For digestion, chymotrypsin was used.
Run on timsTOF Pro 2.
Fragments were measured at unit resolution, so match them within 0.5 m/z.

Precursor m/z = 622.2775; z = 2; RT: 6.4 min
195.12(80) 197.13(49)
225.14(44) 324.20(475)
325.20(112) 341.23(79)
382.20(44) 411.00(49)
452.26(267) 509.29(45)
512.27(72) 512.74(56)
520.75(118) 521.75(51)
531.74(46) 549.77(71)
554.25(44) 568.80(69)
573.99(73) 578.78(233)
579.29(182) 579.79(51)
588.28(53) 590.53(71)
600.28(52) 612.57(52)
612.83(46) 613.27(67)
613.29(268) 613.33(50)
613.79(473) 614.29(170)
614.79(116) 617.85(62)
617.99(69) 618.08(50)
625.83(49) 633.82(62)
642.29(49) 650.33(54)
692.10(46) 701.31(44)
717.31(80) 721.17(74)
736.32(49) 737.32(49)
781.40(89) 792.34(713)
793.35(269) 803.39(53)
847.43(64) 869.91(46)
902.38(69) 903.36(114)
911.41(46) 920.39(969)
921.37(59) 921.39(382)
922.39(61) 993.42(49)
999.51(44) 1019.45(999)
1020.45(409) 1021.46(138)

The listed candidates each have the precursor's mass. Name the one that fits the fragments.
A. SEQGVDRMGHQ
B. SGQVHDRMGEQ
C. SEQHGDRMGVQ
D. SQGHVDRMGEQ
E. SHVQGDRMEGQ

It's E: SHVQGDRMEGQ. Match counts for b and y ions: 4 for A, 4 for B, 2 for C, 3 for D and 10 for E.

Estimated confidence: 99%
Annotated peaks: 1019.45 y9, 920.39 y8, 792.34 y7, 324.20 b3, 1020.45 y9+i, 793.35 y7+i, 613.29 precursor-H2O(2+), 452.26 b4, 578.78 y10(2+), 520.75 b9(2+), 903.36 y8-NH3, 717.31 y6-H2O, 902.38 y8-H2O, 921.37 y8+i, 197.13 a2, 911.41 b8, 509.29 b5, 225.14 b2